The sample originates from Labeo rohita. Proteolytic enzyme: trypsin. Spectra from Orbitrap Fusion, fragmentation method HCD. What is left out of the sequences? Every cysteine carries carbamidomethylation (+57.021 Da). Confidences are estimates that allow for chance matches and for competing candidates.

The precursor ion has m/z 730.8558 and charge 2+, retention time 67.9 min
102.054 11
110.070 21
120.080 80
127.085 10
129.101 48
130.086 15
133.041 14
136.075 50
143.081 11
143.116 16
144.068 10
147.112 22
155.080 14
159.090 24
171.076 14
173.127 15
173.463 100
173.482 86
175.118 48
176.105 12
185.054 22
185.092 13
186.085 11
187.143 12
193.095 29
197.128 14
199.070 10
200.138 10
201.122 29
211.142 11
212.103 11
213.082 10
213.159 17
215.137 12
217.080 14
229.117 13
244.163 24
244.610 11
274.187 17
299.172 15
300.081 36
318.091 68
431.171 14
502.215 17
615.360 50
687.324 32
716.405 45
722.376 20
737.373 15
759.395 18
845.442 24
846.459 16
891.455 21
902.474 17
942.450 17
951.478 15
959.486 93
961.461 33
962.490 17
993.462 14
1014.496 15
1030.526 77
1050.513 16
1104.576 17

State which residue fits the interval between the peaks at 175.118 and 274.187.
Gap 99.069: valine (V), residue mass 99.068.

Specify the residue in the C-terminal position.
Arginine, written R.

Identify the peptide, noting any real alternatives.
DSDLANETPLMVR, 0.99

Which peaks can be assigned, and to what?
- 959.486: y(8)
- 1030.526: y(9)
- 318.091: b(3)
- 615.360: y(5)
- 175.118: y(1)
- 716.405: y(6)
- 300.081: b(3)-H2O
- 845.442: y(7)
- 185.054: b(2)-H2O
- 502.215: b(5)
- 942.450: y(8)-NH3
- 274.187: y(2)
- 431.171: b(4)
- 102.054: Imm-E

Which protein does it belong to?
Aminopeptidase NAALADL1 (ROHU_016447, A0A498NJK4), residues 595 to 607 (not unique: other genes encoding it, 1).

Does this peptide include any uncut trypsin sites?
None were missed.

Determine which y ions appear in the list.
y1, y2, y5, y6, y7, y8 and y9.

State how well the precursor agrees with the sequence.
Calc. m/z 730.8561, error -0.4 ppm.